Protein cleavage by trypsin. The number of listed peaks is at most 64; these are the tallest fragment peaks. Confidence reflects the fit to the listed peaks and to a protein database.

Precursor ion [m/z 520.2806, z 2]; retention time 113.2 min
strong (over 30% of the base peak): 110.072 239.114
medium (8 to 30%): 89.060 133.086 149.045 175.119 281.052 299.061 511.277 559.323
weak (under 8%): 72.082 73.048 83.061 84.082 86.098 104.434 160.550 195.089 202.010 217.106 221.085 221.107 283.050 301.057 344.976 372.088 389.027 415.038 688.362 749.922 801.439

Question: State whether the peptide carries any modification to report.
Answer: No.

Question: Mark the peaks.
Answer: 72.082 imm(V); 86.098 imm(L/I); 110.072 imm(H); 175.119 y1; 221.107 b2-H2O; 239.114 b2; 511.277 precursor-H2O²⁺; 559.323 y5; 688.362 y6; 801.439 y7

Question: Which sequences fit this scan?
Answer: HTIEAVVDR [98%]